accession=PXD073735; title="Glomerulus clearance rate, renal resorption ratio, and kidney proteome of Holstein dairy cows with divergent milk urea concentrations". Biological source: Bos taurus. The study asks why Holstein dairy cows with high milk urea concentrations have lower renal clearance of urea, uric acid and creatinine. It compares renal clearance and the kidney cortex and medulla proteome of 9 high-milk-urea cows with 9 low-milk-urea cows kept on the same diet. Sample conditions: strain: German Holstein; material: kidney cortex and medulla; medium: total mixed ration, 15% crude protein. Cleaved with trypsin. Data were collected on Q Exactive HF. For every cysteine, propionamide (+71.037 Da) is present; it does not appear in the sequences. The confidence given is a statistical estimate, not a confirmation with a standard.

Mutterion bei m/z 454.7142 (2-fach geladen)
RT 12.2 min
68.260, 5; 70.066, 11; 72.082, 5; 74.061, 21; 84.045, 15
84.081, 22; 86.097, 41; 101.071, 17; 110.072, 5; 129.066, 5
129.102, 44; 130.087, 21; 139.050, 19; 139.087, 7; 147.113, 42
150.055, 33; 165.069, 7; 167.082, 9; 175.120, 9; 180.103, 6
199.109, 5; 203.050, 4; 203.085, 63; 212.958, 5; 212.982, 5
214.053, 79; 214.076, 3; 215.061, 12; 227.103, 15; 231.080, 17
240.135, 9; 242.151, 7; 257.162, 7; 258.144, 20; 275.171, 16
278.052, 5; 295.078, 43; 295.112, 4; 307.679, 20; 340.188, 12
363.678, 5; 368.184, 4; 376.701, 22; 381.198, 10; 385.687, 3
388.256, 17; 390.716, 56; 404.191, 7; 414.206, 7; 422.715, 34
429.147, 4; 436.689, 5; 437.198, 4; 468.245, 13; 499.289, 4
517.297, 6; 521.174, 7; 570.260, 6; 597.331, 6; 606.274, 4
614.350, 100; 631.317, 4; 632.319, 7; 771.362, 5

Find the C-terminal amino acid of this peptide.
Lysine [K].

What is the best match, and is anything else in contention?
M(+15.99)M(+15.99)PEIQK [99%]

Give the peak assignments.
614.350 y5 | 129.102 y1-H2O | 295.078 b2 | 147.113 y1 | 86.097 Imm-L/I | 422.715 precursor-CH4SO²⁺ | 84.081 Imm-K-NH3 | 130.087 y1-NH3 | 258.144 y2-NH3 | 307.679 y5²⁺ | 101.071 Imm-Q | 388.256 y3 | 231.080 b2-CH4SO | 275.171 y2 | 84.045 Imm-E-H2O | 468.245 internal PEIQ | 340.188 internal PEI | 70.066 Imm-P | 381.198 y6²⁺ | 257.162 y2-H2O | 521.174 b4 | 570.260 b5-CH4SO | 517.297 y4 | 499.289 y4-H2O

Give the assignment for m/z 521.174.
The peak at m/z 521.174 is assigned to b4, which represents the first 4 residues (MMPE), charge 1+.